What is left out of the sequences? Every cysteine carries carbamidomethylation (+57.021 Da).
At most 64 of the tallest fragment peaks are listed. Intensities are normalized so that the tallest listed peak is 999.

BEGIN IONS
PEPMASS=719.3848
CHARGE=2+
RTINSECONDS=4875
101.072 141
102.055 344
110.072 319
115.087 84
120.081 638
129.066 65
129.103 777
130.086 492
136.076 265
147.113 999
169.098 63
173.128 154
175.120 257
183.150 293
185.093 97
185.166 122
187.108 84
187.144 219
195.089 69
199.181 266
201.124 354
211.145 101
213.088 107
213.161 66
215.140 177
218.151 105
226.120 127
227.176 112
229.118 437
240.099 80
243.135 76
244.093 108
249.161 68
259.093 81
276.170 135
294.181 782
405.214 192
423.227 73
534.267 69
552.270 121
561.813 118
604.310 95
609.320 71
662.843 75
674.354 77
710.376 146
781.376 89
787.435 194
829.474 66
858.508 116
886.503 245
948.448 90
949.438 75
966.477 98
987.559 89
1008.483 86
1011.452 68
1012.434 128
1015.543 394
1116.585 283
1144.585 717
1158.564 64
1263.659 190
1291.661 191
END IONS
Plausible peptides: {"ISDRTTLVEEFK": "confident"}
Mods: none
Precursor error: +2.7 ppm
Explained intensity: 67%
Bonds covered: 9 of 11
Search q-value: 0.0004
Species: Caenorhabditis elegans
Observed mass: 1436.755 Da
Residues the ladder does not order: R4-T6
What each peak is: 147.113 -> y1; 294.181 -> y2; 423.227 -> y3; 552.270 -> y4; 561.813 -> y9²⁺; 662.843 -> y11²⁺; 201.124 -> b2; 674.354 -> b6; 787.435 -> b7; 886.503 -> b8; 1015.543 -> b9; 1144.585 -> b10; 1291.661 -> b11; 129.103 -> y1-H2O; 130.086 -> y1-NH3; 276.170 -> y2-H2O; 405.214 -> y3-H2O; 173.128 -> a2; 858.508 -> a8; 1263.659 -> a11; 710.376 -> precursor-H2O²⁺; 185.166 -> internal LV-CO; 187.144 -> internal TL-CO; 213.161 -> internal LV; 215.140 -> internal TL; 229.118 -> internal VE; 259.093 -> internal EE; 102.055 -> imm(E); 120.081 -> imm(F)

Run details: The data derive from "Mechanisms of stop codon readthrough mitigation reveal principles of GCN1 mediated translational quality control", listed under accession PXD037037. The study covers Caenorhabditis elegans and Homo sapiens. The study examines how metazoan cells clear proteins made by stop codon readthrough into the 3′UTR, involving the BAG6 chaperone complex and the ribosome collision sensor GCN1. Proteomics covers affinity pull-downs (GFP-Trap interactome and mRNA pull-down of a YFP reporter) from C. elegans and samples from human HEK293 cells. The protein sample was treated with trypsin for digestion. Note that the data were acquired on Q Exactive HF with HCD fragmentation.